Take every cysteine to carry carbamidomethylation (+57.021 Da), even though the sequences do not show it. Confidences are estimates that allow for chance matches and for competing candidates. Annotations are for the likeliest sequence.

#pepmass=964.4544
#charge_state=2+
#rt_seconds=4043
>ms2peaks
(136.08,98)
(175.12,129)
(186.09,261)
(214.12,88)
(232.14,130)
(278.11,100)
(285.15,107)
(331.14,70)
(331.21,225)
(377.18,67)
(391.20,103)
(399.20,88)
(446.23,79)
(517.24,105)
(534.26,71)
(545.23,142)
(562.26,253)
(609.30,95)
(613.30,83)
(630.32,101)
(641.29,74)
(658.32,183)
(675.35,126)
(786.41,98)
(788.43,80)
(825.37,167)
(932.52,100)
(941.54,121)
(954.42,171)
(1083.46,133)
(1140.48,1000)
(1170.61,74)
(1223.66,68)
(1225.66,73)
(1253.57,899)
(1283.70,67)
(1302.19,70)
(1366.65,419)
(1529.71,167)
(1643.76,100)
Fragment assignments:
175.12	y1 +R
232.14	y2 +G
331.21	y3 +V
446.23	y4 +D
609.30	y5 +Y
825.37	y7 +SE
954.42	y8 +E
1083.46	y9 +E
1140.48	y10 +G
1253.57	y11 +L
1366.65	y12 +I
1529.71	y13 +Y
1643.76	y14 +N
186.09	b2 +AN
285.15	b3 +V
399.20	b4 +N
562.26	b5 +Y
675.35	b6 +I
788.43	b7 +L
545.23	b5-NH3
658.32	b6-NH3
534.26	a5
214.12	int. NV
278.11	int. NY
377.18	int. VNY
391.20	int. NYI
136.08	Y immonium
Rank 1: ANVNYILGEESEYDVGR
Est. probability: 0.99
Modifications: none
Calculated monoisotopic mass: 1926.8959 Da
Backbone bonds with an ion: 14 of 16
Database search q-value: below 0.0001
Observed mass: 1926.894 Da
Residues the ladder does not order: A1-N2, S11-E12

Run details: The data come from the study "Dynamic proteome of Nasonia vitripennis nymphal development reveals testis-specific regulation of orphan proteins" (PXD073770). Origin (species): Nasonia vitripennis. The proteins underwent trypsin digestion. The peptides were measured on Q Exactive HF.